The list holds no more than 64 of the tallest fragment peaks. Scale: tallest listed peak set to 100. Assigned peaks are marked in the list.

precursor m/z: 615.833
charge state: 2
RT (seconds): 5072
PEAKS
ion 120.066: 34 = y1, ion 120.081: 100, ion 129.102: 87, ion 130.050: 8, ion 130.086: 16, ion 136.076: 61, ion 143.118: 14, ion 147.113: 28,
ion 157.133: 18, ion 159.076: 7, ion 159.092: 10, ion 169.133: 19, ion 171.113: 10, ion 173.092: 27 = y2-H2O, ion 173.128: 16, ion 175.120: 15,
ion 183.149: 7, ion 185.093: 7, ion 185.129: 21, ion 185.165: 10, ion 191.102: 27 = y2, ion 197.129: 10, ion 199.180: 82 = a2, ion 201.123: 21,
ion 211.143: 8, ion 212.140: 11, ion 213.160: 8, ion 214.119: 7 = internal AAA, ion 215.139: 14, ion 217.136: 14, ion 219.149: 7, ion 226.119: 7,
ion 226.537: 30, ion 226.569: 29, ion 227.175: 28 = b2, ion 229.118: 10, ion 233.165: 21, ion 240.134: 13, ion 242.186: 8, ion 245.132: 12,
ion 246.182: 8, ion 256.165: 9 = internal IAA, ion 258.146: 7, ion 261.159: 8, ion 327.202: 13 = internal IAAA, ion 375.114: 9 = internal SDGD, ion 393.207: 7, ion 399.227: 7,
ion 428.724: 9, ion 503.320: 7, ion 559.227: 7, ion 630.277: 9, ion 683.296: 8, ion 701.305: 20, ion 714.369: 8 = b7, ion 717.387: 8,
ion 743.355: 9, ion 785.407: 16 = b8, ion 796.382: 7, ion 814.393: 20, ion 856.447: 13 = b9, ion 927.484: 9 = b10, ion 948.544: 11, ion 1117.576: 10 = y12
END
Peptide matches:
1. LISDGDIAAAIAT [99%]
Modified residues: none
Elemental formula: C53H91N13O20
Monoisotopic mass: 1229.6503 Da
Bond coverage: 8 of 12
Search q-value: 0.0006
Neutral mass: 1229.651 Da
Cleavage: one end was not made by the enzyme
Order taken from the database: S3-I7

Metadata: The sample was obtained from Fervidobacterium pennivorans DSM 9078. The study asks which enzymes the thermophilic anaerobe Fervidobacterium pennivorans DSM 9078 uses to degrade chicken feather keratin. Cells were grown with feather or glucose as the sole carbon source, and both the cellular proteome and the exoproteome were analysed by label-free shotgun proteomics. Sample conditions: strain: DSM 9078; genome: CP003260. The protease here was trypsin. Spectrometer: Orbitrap Exploris 480.